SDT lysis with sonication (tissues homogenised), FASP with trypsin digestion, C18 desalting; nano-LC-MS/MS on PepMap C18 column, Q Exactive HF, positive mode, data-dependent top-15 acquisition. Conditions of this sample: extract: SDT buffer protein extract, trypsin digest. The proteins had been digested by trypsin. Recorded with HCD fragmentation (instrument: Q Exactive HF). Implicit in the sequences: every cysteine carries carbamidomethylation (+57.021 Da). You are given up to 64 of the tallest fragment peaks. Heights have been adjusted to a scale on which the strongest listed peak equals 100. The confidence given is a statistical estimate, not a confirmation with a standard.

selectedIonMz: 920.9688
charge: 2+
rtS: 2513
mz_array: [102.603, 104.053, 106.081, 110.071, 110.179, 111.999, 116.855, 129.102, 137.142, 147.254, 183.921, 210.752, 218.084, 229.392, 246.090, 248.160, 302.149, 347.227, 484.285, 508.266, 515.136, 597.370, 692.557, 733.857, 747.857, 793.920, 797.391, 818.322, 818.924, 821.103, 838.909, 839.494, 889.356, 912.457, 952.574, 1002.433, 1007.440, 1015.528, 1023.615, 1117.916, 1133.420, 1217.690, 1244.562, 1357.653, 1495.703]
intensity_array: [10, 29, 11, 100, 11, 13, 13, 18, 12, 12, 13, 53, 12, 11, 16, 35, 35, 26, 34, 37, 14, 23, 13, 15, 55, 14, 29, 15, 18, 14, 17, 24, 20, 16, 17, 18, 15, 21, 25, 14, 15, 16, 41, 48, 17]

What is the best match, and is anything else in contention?
#1 GFMNSSGHAILEIHVTK 0.99

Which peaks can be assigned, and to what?
248.160,y2
347.227,y3
484.285,y4
597.370,y5
839.494,y7
952.574,y8
1023.615,y9
1217.690,y11
818.924,y15^2+
818.322,b8
889.356,b9
1002.433,b10
1244.562,b12
1357.653,b13
747.857,b14^2+
797.391,b15^2+
129.102,y1-H2O
838.909,b16-H2O^2+
912.457,precursor-NH3^2+
246.090,int. MN
104.053,imm(M)
110.071,imm(H)

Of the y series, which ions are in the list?
y2, y3, y4, y5, y7, y8, y9, y11 and y15.

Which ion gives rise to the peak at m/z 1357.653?
That's b13 at m/z 1357.653, in other words the first 13 residues (GFMNSSGHAILEI), charge 1+.

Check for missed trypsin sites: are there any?
Count: 0.

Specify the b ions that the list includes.
b8, b9, b10, b12, b13, b14 and b15.